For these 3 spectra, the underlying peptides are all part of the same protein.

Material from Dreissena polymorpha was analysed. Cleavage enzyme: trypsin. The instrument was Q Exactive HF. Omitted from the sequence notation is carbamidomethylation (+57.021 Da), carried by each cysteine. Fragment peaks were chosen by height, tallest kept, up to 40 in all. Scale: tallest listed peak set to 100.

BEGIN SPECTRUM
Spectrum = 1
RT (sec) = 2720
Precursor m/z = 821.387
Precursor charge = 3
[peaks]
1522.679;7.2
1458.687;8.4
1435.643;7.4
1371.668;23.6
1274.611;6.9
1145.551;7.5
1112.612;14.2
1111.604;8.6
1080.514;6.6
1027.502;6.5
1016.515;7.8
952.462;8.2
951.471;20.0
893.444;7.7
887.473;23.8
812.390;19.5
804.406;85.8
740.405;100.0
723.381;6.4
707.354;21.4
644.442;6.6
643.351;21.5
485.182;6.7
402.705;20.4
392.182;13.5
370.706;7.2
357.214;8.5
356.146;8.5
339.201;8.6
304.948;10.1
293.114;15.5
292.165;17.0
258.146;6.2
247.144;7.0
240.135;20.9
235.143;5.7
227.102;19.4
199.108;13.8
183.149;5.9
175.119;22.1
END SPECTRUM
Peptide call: KEVYEYKSPEEEFPSGM[Oxidation]LQR
Confidence: very strong
Fragment assignments: 175.119 -> y1; 199.108 -> int(PE-CO); 227.102 -> int(PE); 240.135 -> b2-H2O; 258.146 -> b2; 292.165 -> int(YK); 293.114 -> int(YE); 339.201 -> b3-H2O; 356.146 -> int(PEE); 357.214 -> b3; 370.706 -> y7-CH4SO++; 392.182 -> int(EVY); 402.705 -> y7++; 643.351 -> y6-CH4SO; 707.354 -> y6; 740.405 -> y7-CH4SO; 804.406 -> y7; 812.390 -> b6; 887.473 -> y8-CH4SO; 951.471 -> y8; 1016.515 -> y9-CH4SO; 1027.502 -> b8; 1080.514 -> y9; 1145.551 -> y10-CH4SO; 1435.643 -> y12; 1458.687 -> y13-CH4SO; 1522.679 -> y13

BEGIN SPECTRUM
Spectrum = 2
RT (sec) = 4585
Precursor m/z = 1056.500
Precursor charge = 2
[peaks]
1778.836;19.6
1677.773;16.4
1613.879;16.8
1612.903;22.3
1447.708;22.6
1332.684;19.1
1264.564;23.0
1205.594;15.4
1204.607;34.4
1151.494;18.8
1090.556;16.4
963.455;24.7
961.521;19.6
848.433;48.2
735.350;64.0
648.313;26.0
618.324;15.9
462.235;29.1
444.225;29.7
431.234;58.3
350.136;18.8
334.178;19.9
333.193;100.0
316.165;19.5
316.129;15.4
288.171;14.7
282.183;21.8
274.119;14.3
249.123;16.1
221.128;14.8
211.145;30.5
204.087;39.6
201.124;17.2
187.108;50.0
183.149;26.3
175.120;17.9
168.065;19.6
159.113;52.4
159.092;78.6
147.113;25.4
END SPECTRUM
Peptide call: SVFTDDDKNEILSWEWK
Confidence: very strong
Fragment assignments: 147.113 -> y1; 159.092 -> W immonium; 159.113 -> a2; 187.108 -> b2; 201.124 -> int(LS); 221.128 -> int(FT-CO); 249.123 -> int(FT); 274.119 -> int(SW); 316.129 -> int(WE); 316.165 -> b3-H2O; 333.193 -> y2; 334.178 -> b3; 444.225 -> y3-H2O; 462.235 -> y3; 648.313 -> y4; 735.350 -> y5; 848.433 -> y6; 961.521 -> y7; 963.455 -> y15++; 1090.556 -> y8; 1151.494 -> b10; 1204.607 -> y9; 1264.564 -> b11; 1332.684 -> y10; 1447.708 -> y11; 1677.773 -> y13; 1778.836 -> y14

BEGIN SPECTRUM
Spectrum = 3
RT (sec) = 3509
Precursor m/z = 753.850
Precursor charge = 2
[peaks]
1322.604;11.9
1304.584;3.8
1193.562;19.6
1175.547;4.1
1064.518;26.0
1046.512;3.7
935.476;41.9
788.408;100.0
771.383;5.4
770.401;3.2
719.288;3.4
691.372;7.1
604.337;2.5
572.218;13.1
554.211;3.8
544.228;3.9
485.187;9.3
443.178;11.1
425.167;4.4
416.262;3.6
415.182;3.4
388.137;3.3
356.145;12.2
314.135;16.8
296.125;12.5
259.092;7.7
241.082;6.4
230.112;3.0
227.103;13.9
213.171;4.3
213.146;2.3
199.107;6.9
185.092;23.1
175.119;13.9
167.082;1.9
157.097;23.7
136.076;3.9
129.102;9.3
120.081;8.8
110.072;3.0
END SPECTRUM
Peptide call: SPEEEFPSGMLQR
Confidence: very strong
Fragment assignments: 120.081 -> F immonium; 157.097 -> a2; 167.082 -> b2-H2O; 175.119 -> y1; 185.092 -> b2; 199.107 -> int(PE-CO); 227.103 -> int(PE); 241.082 -> int(EE-H2O); 259.092 -> int(EE); 296.125 -> b3-H2O; 314.135 -> b3; 356.145 -> int(PEE); 388.137 -> int(EEE); 415.182 -> a4; 416.262 -> y3; 425.167 -> b4-H2O; 443.178 -> b4; 485.187 -> int(PEEE); 544.228 -> a5; 554.211 -> b5-H2O; 572.218 -> b5; 719.288 -> b6; 770.401 -> y7-H2O; 771.383 -> y7-NH3; 788.408 -> y7; 935.476 -> y8; 1046.512 -> y9-H2O; 1064.518 -> y9; 1175.547 -> y10-H2O; 1193.562 -> y10; 1304.584 -> y11-H2O; 1322.604 -> y11

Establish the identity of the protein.
Rho GDP-dissociation inhibitor (DPMN_025019, A0A9D4LPZ7).

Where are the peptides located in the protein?
KEVYEYKSPEEEFPSGMLQR (9-28), SPEEEFPSGMLQR (16-28), SVFTDDDKNEILSWEWK (35-51).

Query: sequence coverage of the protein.
62%, that is 37 of 60 residues.